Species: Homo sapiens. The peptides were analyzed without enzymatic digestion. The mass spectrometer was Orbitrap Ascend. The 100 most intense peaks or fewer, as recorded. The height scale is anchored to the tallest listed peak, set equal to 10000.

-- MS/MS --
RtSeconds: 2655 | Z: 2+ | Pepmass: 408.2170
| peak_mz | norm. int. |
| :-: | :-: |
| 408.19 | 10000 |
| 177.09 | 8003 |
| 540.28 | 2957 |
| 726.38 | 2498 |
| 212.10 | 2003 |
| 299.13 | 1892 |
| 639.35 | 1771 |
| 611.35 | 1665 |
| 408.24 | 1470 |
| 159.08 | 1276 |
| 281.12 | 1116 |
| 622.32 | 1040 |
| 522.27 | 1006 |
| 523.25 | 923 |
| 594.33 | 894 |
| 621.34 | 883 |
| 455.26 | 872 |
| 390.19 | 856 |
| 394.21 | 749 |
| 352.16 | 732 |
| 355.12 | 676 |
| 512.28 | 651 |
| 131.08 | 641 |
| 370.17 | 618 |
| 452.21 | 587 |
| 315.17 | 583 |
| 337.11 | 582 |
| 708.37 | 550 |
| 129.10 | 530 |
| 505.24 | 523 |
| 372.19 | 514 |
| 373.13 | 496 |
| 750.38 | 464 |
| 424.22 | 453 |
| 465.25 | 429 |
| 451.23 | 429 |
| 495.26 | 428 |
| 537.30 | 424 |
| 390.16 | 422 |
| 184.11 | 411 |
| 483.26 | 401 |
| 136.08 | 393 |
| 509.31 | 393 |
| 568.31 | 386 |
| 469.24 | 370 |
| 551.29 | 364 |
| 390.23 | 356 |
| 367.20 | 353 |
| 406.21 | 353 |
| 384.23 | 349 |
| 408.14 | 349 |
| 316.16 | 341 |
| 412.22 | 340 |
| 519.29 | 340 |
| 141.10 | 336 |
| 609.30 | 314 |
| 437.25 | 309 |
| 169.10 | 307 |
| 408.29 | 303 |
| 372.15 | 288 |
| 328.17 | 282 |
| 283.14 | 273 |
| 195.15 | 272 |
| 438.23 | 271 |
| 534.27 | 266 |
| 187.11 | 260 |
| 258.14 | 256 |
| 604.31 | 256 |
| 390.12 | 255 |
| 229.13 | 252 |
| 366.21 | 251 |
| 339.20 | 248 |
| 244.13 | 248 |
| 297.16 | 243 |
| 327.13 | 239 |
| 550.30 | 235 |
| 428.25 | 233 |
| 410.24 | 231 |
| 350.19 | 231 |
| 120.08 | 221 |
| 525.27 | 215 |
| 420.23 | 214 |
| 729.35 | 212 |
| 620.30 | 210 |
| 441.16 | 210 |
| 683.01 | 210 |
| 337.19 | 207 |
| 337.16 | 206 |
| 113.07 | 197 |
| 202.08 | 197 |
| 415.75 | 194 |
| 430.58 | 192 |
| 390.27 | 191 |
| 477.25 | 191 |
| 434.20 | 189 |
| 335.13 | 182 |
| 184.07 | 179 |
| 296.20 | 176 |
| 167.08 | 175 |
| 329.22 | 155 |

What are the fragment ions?
177.09 is y2+, 540.28 is b6+, 726.38 is b8+, 212.10 is internal-PN, 299.13 is internal-PNS, 639.35 is b7+, 611.35 is a7+, 159.08 is y2-H2O+, 281.12 is internal-PNS-H2O, 622.32 is b7-NH3+, 522.27 is b6-H2O+, 523.25 is b6-NH3+, 621.34 is b7-H2O+, 455.26 is a5+, 352.16 is b4-H2O+, 512.28 is a6+, 370.17 is b4+, 315.17 is y4-H2O+, 708.37 is b8-H2O+, 372.19 is internal-NSLG, 465.25 is b5-H2O+, 184.11 is internal-PN-CO, 483.26 is b5+, 568.31 is internal-PNSLGV, 469.24 is internal-PNSLG, 412.22 is internal-PNSL, 141.10 is a2+, 169.10 is b2+, 283.14 is b3+, 187.11 is internal-VS, 258.14 is y3-H2O+, 244.13 is internal-GVS, 428.25 is y5-H2O+, 202.08 is internal-NS, 184.07 is internal-NS-H2O

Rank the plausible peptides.
APNSLGVSA - almost certain

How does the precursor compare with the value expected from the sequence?
The theoretical m/z is 408.2165, which gives an error of +1.2 ppm.

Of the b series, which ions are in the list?
b2, b3, b4, b5, b6, b7 and b8.

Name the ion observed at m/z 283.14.
The signal at m/z 283.14 is annotated b3+: the first 3 residues (APN), charge 1+.

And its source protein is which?
Hepatocyte nuclear factor 4-alpha (HNF4A, P41235), residues 50 to 58.